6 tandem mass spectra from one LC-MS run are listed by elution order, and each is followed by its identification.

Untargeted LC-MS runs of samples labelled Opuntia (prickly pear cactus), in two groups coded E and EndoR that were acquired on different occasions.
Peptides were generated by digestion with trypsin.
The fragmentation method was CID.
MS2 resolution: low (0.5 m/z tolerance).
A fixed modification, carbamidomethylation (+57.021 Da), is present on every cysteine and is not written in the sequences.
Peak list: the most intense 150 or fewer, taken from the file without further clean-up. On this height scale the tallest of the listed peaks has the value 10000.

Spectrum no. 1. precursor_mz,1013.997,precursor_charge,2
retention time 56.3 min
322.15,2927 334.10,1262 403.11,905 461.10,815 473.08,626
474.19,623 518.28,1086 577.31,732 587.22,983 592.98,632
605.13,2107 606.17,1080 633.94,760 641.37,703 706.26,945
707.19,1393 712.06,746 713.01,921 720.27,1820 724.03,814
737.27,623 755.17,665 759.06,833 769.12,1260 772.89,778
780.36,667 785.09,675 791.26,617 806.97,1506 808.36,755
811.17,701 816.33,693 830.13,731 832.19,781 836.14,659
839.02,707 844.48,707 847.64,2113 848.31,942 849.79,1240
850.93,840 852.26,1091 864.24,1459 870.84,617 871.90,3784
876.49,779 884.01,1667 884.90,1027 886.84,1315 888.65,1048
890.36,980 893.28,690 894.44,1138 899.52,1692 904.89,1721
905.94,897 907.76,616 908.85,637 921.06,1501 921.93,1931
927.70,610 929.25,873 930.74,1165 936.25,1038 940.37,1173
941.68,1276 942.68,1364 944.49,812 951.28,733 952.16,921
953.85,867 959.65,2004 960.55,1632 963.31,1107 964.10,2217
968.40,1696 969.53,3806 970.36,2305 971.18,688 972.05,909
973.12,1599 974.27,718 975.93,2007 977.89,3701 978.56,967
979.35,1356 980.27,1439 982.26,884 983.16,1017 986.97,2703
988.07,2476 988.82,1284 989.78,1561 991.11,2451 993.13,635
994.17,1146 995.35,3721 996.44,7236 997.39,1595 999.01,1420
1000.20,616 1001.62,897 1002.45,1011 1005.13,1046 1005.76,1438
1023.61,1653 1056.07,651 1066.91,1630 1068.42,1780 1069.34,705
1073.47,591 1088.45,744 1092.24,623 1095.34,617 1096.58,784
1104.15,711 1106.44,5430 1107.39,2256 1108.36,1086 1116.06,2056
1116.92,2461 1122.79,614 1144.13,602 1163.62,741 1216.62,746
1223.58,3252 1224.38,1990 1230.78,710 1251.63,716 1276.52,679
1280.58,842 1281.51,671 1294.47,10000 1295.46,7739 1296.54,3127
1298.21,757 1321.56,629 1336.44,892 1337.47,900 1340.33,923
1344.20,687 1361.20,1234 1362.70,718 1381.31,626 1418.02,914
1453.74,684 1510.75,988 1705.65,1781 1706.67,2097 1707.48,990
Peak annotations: 322.15: y2 | 706.26: y6 | 864.24: y8 | 1068.42: y10 | 1294.47: y12 | 847.64: y16 2+ | 904.89: y17 2+ | 978.56: y18 2+ | 334.10: b3 | 518.28: b5 | 605.13: b6 | 1163.62: b11 | 1321.56: b13 | 1705.65: b17 | 1276.52: y12-H2O | 969.53: y18-H2O 2+ | 587.22: b6-H2O | 577.31: a6 | 1005.13: prec-H2O 2+ | 606.17: b6 isotope | 1069.34: y10 isotope | 1295.46: y12 isotope | 1706.67: b17 isotope
Top hit: AFDLASKPEGFGTPTADFR
Conf.: near certain
Modifications: none | Bond coverage: 10 of 18 | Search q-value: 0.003 | Observed mass: 2025.979 Da

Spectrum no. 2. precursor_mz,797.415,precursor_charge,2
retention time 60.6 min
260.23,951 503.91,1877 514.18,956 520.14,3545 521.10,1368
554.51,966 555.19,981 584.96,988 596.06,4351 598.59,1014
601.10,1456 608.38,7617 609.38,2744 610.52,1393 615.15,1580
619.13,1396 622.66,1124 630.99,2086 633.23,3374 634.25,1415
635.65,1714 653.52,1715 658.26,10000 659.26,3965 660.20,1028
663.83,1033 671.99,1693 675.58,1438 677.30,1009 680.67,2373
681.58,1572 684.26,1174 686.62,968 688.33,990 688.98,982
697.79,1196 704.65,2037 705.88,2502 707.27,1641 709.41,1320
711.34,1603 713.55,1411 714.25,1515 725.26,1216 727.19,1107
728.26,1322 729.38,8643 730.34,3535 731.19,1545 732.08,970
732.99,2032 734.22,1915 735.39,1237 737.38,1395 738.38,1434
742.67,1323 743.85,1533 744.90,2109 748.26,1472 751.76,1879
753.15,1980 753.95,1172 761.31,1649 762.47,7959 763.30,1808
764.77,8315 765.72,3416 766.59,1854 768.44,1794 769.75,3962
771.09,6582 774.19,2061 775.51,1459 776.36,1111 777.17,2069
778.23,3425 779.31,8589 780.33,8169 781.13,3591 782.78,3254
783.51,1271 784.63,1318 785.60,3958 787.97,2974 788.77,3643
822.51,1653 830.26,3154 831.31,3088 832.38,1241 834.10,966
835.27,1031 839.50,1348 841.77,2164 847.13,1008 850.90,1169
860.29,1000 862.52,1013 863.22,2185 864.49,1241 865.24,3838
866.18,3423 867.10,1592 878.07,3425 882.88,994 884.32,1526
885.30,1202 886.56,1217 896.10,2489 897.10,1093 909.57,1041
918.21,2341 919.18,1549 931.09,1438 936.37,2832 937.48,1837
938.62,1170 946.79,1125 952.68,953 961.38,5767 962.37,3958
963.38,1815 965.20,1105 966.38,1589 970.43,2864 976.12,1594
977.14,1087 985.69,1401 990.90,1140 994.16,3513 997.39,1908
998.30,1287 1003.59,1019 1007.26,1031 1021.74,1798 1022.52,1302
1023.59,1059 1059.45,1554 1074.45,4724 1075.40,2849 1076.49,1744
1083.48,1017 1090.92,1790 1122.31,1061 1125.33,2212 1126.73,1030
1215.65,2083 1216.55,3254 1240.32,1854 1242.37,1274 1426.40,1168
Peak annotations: 658.26: y6 | 729.38: y7 | 830.26: y8 | 961.38: y9 | 1074.45: y10 | 520.14: b5 | 633.23: b6 | 865.24: b8 | 936.37: b9 | 711.34: y7-H2O | 615.15: b6-H2O | 521.10: b5 isotope | 634.25: b6 isotope | 659.26: y6 isotope | 730.34: y7 isotope | 937.48: b9 isotope | 962.37: y9 isotope | 1075.40: y10 isotope
Top hit: AYDAVIMTAPLSDVK
Conf.: very likely
Modifications: none | Bond coverage: 5 of 14 | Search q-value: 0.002 | Observed mass: 1592.815 Da

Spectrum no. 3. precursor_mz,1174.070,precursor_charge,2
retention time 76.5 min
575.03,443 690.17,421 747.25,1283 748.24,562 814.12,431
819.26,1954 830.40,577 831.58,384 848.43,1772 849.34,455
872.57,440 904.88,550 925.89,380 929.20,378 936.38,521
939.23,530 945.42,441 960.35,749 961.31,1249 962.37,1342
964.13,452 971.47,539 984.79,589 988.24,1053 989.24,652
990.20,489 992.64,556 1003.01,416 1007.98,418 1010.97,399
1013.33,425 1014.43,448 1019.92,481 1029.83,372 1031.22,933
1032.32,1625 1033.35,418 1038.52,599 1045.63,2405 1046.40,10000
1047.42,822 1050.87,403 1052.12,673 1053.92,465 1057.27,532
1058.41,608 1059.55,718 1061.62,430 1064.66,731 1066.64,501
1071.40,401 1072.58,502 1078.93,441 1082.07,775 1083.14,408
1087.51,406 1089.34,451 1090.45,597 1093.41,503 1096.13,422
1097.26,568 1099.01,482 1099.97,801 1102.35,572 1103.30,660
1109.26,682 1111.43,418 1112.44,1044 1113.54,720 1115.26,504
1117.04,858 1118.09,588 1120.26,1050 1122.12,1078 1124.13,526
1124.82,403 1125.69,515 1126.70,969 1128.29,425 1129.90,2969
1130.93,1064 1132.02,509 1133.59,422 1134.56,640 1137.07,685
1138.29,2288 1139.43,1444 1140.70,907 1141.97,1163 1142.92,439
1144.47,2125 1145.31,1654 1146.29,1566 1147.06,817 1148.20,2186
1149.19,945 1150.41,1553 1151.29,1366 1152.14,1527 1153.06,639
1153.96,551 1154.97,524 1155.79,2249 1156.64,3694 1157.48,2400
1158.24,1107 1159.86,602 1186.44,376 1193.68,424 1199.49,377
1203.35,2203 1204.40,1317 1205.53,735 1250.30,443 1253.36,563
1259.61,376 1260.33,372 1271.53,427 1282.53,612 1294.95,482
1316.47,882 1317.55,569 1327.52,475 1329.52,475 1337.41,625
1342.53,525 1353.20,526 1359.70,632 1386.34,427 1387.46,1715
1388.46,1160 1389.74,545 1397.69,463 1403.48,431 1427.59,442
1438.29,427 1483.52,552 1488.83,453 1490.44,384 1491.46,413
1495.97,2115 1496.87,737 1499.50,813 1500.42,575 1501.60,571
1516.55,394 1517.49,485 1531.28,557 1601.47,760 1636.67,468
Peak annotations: 690.17: y6 | 747.25: y7 | 848.43: y8 | 961.31: y9 | 1089.34: y10 | 1203.35: y11 | 1316.47: y12 | 1387.46: y13 | 1516.55: y14 | 1032.32: y19 2+ | 960.35: b9 | 1031.22: b10 | 1144.47: b11 | 1499.50: b14 | 1013.33: b10-H2O | 748.24: y7 isotope | 849.34: y8 isotope | 1145.31: b11 isotope | 1204.40: y11 isotope | 1317.55: y12 isotope | 1388.46: y13 isotope | 1500.42: b14 isotope
Top hit: VLAMESEAEALNQLTGDELEGK
Conf.: very likely
Modifications: none | Bond coverage: 10 of 21 | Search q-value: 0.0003 | Observed mass: 2346.125 Da

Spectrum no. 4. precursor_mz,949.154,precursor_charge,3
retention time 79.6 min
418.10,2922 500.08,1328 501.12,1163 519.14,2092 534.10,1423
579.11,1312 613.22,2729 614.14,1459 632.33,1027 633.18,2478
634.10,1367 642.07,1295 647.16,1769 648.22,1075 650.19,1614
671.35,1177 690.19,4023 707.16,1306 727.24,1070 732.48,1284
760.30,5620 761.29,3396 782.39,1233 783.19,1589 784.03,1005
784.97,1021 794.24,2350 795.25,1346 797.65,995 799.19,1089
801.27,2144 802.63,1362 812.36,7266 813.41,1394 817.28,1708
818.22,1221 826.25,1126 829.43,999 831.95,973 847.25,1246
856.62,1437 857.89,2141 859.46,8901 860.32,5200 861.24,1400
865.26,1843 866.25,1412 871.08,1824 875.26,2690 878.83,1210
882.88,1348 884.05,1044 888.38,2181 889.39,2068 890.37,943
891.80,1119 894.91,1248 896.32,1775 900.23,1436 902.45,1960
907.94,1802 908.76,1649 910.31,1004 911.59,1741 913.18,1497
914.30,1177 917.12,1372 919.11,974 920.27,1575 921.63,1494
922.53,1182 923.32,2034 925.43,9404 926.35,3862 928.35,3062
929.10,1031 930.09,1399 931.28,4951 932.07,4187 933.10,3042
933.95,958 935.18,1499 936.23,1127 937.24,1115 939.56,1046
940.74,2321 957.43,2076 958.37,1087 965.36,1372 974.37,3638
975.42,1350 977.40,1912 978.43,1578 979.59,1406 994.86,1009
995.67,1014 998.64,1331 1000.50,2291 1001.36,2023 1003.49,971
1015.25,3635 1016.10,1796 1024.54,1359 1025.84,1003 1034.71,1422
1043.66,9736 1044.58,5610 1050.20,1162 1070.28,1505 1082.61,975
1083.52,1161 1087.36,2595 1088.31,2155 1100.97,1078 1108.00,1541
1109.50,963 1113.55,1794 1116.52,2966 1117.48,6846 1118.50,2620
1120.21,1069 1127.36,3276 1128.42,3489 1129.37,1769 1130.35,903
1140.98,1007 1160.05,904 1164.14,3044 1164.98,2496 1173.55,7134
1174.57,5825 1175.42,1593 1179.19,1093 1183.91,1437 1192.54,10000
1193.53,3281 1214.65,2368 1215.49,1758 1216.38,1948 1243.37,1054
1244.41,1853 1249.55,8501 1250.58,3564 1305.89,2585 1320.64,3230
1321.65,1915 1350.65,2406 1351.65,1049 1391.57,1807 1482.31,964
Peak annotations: 418.10: y4 | 519.14: y5 | 632.33: y6 | 888.38: y8 | 1116.52: y10 | 1173.55: y11 | 1015.25: y20 2+ | 1117.48: y22 2+ | 500.08: b5 | 613.22: b6 | 817.28: b8 | 801.27: b16 2+ | 1164.14: b23 2+ | 928.35: b9-H2O | 760.30: y7 or b7 | 1043.66: y21 2+ or b21 2+ | 614.14: b6 isotope | 1174.57: y11 isotope
Top hit: AAEEVIFGEPEVTTGAAGDLQQITSLAK
Conf.: very likely
Modifications: none | Bond coverage: 10 of 27 | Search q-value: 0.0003 | Observed mass: 2844.440 Da

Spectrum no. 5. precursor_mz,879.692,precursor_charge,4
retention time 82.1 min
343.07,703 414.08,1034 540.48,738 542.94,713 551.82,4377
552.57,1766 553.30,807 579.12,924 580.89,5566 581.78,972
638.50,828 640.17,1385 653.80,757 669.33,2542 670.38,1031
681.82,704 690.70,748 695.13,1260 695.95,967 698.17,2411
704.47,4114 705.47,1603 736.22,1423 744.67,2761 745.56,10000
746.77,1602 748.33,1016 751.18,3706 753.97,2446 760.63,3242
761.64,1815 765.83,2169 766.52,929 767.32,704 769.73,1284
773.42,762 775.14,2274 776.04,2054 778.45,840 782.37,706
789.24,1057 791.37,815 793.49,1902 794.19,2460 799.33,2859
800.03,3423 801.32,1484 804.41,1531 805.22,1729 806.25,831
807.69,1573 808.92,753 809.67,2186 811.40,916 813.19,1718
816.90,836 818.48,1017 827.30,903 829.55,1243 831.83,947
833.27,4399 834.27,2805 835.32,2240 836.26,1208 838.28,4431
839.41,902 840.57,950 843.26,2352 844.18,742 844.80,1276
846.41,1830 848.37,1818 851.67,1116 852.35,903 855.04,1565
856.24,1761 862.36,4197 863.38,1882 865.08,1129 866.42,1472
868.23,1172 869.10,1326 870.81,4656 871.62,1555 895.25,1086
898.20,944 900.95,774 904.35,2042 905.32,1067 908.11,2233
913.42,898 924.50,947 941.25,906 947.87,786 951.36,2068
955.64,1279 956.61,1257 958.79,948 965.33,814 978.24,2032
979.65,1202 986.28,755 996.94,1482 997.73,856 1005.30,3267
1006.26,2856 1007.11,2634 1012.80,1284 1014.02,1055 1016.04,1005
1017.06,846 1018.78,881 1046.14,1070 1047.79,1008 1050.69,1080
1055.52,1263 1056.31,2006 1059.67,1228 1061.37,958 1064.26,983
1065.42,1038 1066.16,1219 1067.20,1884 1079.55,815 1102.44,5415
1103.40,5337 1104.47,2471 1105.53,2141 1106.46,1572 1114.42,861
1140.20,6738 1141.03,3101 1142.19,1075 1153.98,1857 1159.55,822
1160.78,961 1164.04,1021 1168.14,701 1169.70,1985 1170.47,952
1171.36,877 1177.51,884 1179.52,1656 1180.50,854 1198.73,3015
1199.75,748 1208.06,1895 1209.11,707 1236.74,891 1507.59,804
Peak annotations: 736.22: y6 | 833.27: y7 | 1102.44: y10 | 551.82: y10 2+ | 947.87: y18 2+ | 1169.70: y22 2+ | 343.07: b4 | 414.08: b5 | 669.33: b7 | 1079.55: b11 | 540.48: b11 2+ | 653.80: b13 2+ | 704.47: b14 2+ | 753.97: b15 2+ | 855.04: b17 2+ | 748.33: b8-H2O | 862.36: b9-NH3 | 1198.73: b24-H2O 2+ | 904.35: y8 or y17 2+ | 1005.30: y9 or y19 2+ | 670.38: b7 isotope | 834.27: y7 isotope | 863.38: b9-NH3 isotope
Top hit: [Acetyl]-SAAAAVRPLVTVQTVDSDMATDATPTAPFPDVMK
Conf.: very likely
Modifications: acetylation on the N-terminus | Bond coverage: 13 of 33 | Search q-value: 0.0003 | Observed mass: 3514.739 Da

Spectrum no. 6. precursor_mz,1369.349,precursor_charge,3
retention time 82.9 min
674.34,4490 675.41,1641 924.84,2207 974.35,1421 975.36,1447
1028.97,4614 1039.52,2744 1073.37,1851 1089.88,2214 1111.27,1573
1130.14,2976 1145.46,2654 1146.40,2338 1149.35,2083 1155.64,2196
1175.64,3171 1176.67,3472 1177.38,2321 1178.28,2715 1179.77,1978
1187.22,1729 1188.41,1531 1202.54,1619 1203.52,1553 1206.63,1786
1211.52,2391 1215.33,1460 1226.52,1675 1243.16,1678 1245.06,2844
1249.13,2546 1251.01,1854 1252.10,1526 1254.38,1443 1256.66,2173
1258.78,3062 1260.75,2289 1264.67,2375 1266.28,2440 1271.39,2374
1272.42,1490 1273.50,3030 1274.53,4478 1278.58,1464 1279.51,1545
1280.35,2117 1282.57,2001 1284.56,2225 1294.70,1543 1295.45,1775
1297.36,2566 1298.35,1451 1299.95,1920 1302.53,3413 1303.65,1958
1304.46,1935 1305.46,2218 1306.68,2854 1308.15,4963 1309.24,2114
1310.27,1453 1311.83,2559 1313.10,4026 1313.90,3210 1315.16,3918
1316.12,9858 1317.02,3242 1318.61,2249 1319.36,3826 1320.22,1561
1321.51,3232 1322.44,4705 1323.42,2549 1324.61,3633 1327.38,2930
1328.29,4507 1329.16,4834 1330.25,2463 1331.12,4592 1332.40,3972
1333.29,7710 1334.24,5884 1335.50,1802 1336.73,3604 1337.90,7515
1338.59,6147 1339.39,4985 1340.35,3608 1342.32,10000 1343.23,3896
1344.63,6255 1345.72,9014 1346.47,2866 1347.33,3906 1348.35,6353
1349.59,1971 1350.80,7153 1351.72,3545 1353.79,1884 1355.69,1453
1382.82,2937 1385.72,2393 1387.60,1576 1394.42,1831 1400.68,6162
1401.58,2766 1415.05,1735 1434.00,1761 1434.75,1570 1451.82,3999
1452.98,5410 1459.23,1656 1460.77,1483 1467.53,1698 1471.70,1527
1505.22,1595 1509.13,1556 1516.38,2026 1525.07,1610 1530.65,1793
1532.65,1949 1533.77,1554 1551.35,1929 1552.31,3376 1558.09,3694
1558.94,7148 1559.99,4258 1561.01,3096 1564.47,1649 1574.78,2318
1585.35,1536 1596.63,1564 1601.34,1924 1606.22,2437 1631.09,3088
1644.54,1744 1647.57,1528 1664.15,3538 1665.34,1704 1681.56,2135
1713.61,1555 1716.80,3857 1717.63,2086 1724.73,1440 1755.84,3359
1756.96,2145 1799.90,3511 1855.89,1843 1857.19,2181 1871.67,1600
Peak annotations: 674.34: y6 | 974.35: y9 | 1400.68: y13 | 1471.70: y14 | 1130.14: y21 2+ | 1273.50: y24 2+ | 1385.72: y27 2+ | 1467.53: y28 2+ | 1855.89: y34 2+ | 1336.73: b11 | 1353.79: b25 2+ | 1716.80: b32 2+ | 1871.67: b35 2+ | 1318.61: b11-H2O or b24 2+ | 1755.84: y17 or y32 2+ | 675.41: y6 isotope | 1401.58: y13 isotope
Top hit: GPLQISWNYNYGPAGNDIKFDGLNAPETVANDPVIAFK
Conf.: very likely
Modifications: none | Bond coverage: 10 of 37 | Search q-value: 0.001 | Observed mass: 4105.025 Da